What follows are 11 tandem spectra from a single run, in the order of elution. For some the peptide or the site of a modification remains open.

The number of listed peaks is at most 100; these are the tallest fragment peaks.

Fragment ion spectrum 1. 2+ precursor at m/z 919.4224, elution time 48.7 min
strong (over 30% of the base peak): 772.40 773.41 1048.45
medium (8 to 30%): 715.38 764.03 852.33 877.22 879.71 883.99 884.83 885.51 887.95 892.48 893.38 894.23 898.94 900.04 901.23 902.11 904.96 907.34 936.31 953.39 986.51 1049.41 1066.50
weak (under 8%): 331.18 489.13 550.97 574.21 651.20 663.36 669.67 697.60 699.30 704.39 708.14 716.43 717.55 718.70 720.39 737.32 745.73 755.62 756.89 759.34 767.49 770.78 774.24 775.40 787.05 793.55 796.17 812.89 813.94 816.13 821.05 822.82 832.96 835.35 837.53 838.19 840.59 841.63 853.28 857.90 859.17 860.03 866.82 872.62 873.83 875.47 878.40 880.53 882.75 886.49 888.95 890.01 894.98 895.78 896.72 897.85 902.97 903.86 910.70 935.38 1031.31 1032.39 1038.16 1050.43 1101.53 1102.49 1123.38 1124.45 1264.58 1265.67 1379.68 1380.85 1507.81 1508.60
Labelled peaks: y7 = 715.38; y8 +G = 772.40; y9 +I = 885.51; y10 +T = 986.51; y11 +D = 1101.53; y12 +Y = 1264.58; y13 +D = 1379.68; y14 +Q = 1507.81; b2 +(+57.02)-LC(+57.02) = 331.18; b4 +QD = 574.21; b5 +Y = 737.32; b6 +D = 852.33; b7 +T = 953.39; b8 +I = 1066.50; b6-NH3 = 835.35; b7-H2O = 935.38; b7-NH3 = 936.31; b8-H2O = 1048.45; y7 iso1 = 716.43; y8 iso1 = 773.41; b6 iso1 = 853.28; y9 iso1 = 886.49; y11 iso1 = 1102.49; y12 iso1 = 1265.67; y13 iso1 = 1380.85
Interpretation: (+57.02)-LC(+57.02)QDYDTIGPEGGSLR
Posterior probability: 0.90
Intensity explained: 40% | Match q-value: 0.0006

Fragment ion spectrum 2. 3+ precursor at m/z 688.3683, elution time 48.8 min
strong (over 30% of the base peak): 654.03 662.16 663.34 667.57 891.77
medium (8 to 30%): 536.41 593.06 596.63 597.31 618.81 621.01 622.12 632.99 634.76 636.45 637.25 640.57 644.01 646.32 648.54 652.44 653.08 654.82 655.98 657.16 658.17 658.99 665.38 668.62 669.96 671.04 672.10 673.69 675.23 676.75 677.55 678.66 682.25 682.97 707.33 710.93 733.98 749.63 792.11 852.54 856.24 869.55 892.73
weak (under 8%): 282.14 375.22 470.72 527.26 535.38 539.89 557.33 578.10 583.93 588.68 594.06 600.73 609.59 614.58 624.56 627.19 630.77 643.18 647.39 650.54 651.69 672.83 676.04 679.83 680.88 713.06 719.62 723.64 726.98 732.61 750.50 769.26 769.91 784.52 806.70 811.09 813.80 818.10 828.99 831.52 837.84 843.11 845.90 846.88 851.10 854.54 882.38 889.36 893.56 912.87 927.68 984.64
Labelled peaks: y7 = 784.52; y14^2 = 733.98; y16^2 +ED = 856.24; y17^2 +A = 891.77; b2 +SH(+57.02) = 282.14; b5 +AED = 597.31
Interpretation: SH(+57.02)AEDLGNLEGVKPAVLTR
Posterior probability: 0.30
Also possible: (+57.02)-SHAEDLGNLEGVKPAVLTR 0.20
Localization is not certain.

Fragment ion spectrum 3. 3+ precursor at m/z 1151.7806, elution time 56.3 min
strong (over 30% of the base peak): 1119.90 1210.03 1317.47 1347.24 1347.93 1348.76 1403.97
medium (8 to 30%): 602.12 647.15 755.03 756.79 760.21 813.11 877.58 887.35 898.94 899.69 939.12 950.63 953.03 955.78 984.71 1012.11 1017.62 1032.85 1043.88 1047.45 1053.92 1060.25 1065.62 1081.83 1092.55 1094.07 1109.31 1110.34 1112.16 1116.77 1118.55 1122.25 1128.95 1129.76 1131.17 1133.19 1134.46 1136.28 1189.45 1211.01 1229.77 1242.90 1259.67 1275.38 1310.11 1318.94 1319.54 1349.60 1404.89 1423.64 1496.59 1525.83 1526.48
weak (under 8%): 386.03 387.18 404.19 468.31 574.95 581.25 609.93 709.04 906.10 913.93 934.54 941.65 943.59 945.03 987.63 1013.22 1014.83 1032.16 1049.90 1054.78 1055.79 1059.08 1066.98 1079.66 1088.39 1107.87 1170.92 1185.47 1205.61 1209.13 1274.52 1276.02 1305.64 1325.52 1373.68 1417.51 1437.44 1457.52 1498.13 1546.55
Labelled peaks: y9 = 1092.55; y10 +P = 1189.45; y12^2 +YR = 755.03; y15^2 +EED = 941.65; y18^2 +EC(+57.02)S = 1129.76; y20^2 +MC(+57.02) = 1275.38; y21^2 +S = 1318.94; y22^2 +G = 1347.24; y23^2 +L = 1403.97; y24^2 +W = 1496.59; b3 +C(+57.02)DQ = 404.19; b5 +GW = 647.15; b6 +L = 760.21; b3-H2O = 386.03; b8-NH3 = 887.35
Interpretation: C(+57.02)DQGWLGSMC(+57.02)EC(+57.02)SEEDYRPSQQEEC(+57.02)SPK selected as M+1
Posterior probability: 0.50
Also possible: C(+57.02)DQGWLGSMC(+57.02)EC(+57.02)SEEDYRPSQ(+0.98)QEEC(+57.02)SPK 0.15; C(+57.02)DQGWLGSMC(+57.02)EC(+57.02)SEEDYRPSQQ(+0.98)EEC(+57.02)SPK 0.10

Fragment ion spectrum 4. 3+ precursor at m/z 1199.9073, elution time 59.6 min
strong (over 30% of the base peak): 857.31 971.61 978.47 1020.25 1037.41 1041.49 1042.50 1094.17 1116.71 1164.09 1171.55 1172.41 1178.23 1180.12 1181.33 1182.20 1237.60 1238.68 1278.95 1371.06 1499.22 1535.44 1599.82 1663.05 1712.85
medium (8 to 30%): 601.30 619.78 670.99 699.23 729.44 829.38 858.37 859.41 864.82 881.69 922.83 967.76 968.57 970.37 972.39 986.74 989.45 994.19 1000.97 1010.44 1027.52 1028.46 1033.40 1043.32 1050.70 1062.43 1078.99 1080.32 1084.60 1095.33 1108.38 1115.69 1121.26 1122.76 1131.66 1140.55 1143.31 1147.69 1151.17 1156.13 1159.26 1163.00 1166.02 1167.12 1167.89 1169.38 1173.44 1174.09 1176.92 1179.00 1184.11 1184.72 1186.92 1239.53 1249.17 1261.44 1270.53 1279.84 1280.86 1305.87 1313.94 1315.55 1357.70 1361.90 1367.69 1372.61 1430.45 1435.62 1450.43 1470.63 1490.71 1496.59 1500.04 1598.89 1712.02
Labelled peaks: y5 = 601.30; y6 +Q = 729.44; y8 +LQ(+0.98) = 971.61; y12 = 1367.69; y13 +E = 1496.59; y19^2 = 1121.26; y20^2 +T = 1171.55; y26^2 = 1450.43; y28^2 +AV = 1535.44; b7 = 699.23; b11 = 1028.46; b14 +DLT = 1357.70; b15 +I = 1470.63; b16 +E = 1599.82; b18^2 +ED = 922.83; b24^2 = 1278.95; b26^2 +AL = 1371.06; b28^2 +Q(+0.98)Q = 1499.22; b30^2 +AQ = 1598.89; b31^2 +Q = 1663.05; b11-H2O = 1010.44
Interpretation: RGNNSAVGSNADLTIEEDEEEEPVALQ(+0.98)QAQQVR
Posterior probability: 0.35
Also possible: RGNNSAVGSNADLTIEEDEEEEPVALQQAQQVR selected as M+1 0.20; RGNNSAVGSNADLTIEEDEEEEPVALQQ(+0.98)AQQVR 0.05

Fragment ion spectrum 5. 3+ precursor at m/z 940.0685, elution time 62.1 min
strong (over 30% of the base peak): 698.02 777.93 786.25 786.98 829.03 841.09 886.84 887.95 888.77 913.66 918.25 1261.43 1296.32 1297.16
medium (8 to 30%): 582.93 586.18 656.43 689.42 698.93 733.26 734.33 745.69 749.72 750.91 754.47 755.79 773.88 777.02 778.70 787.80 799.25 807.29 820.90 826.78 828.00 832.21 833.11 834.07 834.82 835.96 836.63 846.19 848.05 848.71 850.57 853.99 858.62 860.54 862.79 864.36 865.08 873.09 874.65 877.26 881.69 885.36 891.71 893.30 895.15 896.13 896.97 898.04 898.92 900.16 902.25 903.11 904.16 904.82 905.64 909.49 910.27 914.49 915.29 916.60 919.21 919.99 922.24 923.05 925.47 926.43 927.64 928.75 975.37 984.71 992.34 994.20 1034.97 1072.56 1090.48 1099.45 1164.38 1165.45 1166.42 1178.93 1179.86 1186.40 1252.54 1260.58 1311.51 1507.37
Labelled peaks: y4 = 586.18; y6 +C(+57.02)F = 893.30; y7 +V = 992.34; y9 +GD = 1164.38; y10 +F = 1311.51; y12^2 +QL = 777.02; y18^2 = 1178.93; y19^2 +Y = 1260.58; y19^3 = 841.09; y20^2 +A = 1296.32; b11^2 = 698.02; b12^2 +L = 754.47; b15^2 +FGD = 913.66; y5 or b6-H2O = 733.26; y9 iso1 = 1165.45
Interpretation: (+57.02)-GLAYC(+57.02)ETHYNQLFGDVC(+57.02)FHC(+57.02)NR
Posterior probability: 0.65

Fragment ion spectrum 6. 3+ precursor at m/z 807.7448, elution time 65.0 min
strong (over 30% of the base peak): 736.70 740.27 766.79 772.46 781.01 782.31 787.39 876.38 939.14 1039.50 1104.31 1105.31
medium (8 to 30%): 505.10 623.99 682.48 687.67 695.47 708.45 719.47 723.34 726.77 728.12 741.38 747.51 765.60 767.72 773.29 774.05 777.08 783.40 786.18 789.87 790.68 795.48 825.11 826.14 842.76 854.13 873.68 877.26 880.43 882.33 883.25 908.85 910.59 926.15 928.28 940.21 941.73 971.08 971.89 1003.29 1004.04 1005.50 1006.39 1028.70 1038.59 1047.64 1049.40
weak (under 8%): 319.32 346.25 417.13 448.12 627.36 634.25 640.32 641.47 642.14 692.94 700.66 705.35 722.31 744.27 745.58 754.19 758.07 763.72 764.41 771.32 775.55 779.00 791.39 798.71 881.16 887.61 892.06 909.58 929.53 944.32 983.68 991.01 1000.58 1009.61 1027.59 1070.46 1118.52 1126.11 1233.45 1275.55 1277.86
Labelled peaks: y6 = 682.48; y9 +N(+0.98)LV = 1009.61; y16^2 = 825.11; y17^2 +D = 882.33; y18^2 +I = 939.14; y19^2 +Q = 1003.29; y20^2 +A = 1038.59; y21^2 +M = 1104.31; y21^3 = 736.70; b3 +TLM = 346.25; b4 +A = 417.13; b9 = 929.53; b6-H2O = 640.32; b18-H2O^2 = 926.15
Interpretation: TLMAQIDGVNLAANN(+0.98)LVESGHPR
Posterior probability: 0.40
Also possible: TLMAQIDGVN(+0.98)LAANNLVESGHPR 0.30; TLMAQIDGVNLAAN(+0.98)NLVESGHPR 0.10
Localization is not certain.

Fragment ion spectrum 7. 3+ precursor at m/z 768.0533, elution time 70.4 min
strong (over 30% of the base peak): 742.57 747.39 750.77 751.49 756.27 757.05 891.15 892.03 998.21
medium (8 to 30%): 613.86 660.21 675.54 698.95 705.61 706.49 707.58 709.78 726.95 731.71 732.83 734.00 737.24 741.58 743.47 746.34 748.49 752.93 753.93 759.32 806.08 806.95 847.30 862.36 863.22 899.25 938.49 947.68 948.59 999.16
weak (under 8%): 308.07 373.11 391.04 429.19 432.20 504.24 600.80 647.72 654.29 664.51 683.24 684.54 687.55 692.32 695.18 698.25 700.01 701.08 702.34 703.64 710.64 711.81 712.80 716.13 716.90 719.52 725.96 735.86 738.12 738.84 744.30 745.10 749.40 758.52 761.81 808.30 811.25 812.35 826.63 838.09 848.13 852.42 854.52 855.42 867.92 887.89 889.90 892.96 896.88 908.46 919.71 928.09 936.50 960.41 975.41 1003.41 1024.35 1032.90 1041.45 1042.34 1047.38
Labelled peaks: y6 = 741.58; y7 +L = 854.52; y11^2 = 706.49; y13^2 +AQ = 806.08; y14^2 +L = 862.36; y15^2 +G = 891.15; y16^2 +I = 947.68; y17^2 +T = 998.21; b2 +(+57.02)-YS = 308.07; b6 = 692.32
Interpretation: (+57.02)-YSTIGLAQQWDQLHQLGMR
Posterior probability: 0.80

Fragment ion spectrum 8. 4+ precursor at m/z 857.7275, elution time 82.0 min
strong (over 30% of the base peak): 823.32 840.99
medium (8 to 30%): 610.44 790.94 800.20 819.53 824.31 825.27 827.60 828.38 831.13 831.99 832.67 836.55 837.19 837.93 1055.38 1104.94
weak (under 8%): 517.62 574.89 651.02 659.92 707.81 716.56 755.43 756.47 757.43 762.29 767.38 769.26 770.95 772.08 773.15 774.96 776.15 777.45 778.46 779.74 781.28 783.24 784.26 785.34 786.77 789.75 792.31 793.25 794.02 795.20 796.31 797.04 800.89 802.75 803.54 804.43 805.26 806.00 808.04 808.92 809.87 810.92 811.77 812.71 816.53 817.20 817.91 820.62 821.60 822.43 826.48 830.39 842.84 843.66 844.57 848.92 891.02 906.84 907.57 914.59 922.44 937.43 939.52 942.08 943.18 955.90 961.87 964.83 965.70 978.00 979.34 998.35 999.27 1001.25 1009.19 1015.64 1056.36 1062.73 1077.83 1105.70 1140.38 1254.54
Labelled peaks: y19^2 = 1055.38; y20^2 +V = 1104.94; y23^3 +NNA = 836.55; b12^2 = 610.44
Interpretation: IRAHGGTNINNAVLLAVELLDRSNQAELLPSK selected as M+1
Posterior probability: 0.90
Intensity explained: 6% | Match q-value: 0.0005

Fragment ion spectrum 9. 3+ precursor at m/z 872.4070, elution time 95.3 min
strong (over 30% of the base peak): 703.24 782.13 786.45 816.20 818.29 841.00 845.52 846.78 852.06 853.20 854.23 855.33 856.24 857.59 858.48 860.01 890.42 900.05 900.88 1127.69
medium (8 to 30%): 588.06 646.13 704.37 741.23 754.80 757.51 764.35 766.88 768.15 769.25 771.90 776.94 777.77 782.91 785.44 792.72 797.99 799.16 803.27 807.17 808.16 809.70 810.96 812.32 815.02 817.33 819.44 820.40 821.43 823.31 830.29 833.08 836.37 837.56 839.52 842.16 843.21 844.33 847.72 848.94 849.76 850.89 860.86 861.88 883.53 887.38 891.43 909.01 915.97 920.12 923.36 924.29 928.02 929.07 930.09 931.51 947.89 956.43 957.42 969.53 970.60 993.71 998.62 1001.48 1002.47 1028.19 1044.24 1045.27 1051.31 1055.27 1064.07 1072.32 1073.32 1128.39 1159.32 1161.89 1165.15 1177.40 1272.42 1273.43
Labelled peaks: y6 = 703.24; y7 +L = 816.20; y8 +A = 887.38; y9 +N = 1001.48; b13^2 = 771.90; b16^2 +ANA = 900.05; b17^2 +L = 956.43; b20^2 +DNI = 1127.69; b15-H2O^2 = 855.33; y6 iso1 = 704.37; y7 iso1 = 817.33
Interpretation: IYDDDFFQNLDGVANALDNIDAR selected as M+1
Posterior probability: 0.60

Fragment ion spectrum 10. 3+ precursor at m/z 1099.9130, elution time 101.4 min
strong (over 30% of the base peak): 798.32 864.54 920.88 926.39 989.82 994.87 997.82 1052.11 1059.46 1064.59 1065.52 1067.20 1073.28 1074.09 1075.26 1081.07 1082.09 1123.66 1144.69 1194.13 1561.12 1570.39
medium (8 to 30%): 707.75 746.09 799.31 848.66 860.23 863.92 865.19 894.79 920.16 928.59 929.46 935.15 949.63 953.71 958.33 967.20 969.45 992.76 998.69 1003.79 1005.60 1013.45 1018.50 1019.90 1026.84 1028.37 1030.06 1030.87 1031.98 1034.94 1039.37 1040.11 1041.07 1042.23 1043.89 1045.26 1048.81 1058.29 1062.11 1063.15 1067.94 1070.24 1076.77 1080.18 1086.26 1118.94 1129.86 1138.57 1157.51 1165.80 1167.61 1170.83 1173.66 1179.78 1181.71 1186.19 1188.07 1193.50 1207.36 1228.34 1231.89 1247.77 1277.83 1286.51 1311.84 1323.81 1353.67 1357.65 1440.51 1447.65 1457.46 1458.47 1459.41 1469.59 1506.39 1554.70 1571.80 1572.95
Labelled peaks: y7 = 798.32; y8 +Q = 926.39; y9 +L = 1039.37; y10 +V = 1138.57; y12 +TN = 1353.67; y15^2 +PYI = 863.92; y16^2 +I = 920.88; b13 = 1457.46; b19^2 = 1080.18; b21^2 +VL = 1186.19; b13 iso1 = 1458.47
Interpretation: GQVLSVC(+57.02)VEEENIIPYITNVLQNPDLALR selected as M+1
Posterior probability: 0.35

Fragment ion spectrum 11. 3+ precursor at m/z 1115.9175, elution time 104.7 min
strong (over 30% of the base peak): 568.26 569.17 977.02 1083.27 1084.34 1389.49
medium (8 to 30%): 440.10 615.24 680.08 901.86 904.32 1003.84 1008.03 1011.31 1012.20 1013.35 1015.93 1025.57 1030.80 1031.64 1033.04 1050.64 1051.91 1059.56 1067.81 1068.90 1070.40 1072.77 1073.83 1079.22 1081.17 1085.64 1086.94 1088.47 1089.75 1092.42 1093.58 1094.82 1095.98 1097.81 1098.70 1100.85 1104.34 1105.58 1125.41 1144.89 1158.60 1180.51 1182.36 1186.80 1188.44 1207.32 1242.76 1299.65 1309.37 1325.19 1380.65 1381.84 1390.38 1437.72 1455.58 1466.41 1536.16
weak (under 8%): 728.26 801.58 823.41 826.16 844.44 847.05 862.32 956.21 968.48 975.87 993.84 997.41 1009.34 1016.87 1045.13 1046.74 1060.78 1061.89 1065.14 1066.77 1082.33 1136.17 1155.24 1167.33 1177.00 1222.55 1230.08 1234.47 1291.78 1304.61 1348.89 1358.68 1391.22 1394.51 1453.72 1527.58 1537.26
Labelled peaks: y5 = 568.26; y11 = 1125.41; b9 = 862.32; b13 = 1299.65; b20^2 = 1025.57; b23^2 +LGL = 1167.33; b27^2 = 1325.19; b28^2 +Q = 1389.49; b29^2 +P = 1437.72; b31^2 +PV = 1536.16; b9-H2O = 844.44; b24-H2O^2 or b12 = 1186.80; y5 iso1 = 569.17
Interpretation: STLITDGSSPINLFNTAFGLLGLGSDGQPPVQK selected as M+1
Posterior probability: 0.70
Also possible: STLITDGSSPINLFNTAFGLLGLGSDGQ(+0.98)PPVQK 0.05

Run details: The protein sample was treated with trypsin for digestion. The fragments were produced by CID. MS2 resolution: low (0.5 m/z tolerance).